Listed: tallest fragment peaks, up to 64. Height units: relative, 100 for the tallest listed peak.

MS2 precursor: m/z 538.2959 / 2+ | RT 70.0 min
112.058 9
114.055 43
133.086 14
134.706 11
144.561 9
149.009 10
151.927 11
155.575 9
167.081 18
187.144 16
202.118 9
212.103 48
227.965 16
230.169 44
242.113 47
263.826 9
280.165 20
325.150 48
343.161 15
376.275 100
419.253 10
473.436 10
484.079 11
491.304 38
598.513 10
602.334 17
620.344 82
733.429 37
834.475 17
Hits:
* (+42.01)-AQTLEDK(+229.16) (prob. 0.99)
Modifications: acetylation on the N-terminus and a TMT 6/10/11-plex tag on K7
Molecular formula: C43[13C]4H79N10[15N]O17
Share of listed intensity explained: 66%
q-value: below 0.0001
Taxon: Drosophila melanogaster
Fragment annotation: y(1) at 376.275; y(2) at 491.304; y(3) at 620.344; y(4) at 733.429; y(5) at 834.475; b(1) at 114.055; b(2) at 242.113; b(3) at 343.161; y(3)-H2O at 602.334; b(3)-H2O at 325.150; intact tag at 230.169

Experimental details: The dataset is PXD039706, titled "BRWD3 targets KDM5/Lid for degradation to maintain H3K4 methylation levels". Source organism: Drosophila melanogaster. Recorded for this sample: material: embryos; time: 18-24 h after egg laying; extract: anti-HA immunoprecipitation; mixed conditions: BRWD3-HA IP and Oregon-R control IP, 3 replicates each. Digestion protease: trypsin. MS/MS on Orbitrap Fusion, fragmentation by HCD.